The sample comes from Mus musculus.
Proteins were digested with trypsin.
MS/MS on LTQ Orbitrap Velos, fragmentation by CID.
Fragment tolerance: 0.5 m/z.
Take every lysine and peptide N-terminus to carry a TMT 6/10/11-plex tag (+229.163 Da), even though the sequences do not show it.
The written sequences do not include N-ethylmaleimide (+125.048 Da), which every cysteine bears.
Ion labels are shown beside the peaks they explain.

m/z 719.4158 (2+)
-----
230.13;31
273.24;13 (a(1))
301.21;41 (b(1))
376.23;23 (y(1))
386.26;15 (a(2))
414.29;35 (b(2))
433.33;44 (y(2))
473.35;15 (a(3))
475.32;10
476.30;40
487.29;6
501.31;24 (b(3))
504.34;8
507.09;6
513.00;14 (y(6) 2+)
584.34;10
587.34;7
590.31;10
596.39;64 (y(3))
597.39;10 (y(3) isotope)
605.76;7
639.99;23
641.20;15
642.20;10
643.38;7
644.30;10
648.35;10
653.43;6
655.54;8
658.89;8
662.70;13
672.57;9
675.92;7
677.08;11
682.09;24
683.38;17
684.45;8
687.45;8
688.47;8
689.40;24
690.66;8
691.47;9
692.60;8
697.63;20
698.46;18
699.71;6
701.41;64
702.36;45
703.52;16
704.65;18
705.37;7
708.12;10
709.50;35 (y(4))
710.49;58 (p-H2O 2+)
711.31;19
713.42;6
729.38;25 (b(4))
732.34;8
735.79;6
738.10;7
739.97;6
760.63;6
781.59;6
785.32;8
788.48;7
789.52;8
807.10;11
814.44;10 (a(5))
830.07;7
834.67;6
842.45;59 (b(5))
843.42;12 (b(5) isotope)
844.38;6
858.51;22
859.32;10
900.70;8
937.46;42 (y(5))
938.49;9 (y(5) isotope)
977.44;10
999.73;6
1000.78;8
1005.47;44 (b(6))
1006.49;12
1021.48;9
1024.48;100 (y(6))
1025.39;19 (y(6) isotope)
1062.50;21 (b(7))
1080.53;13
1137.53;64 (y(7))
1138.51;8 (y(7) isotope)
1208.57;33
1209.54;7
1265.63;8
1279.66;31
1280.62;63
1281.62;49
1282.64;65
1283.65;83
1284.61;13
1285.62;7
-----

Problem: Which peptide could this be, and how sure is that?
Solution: ALSCLYGK (99%)

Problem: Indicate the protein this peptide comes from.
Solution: Kynurenine--oxoglutarate transaminase 3 (Kyat3, Q71RI9), residues 110 to 117.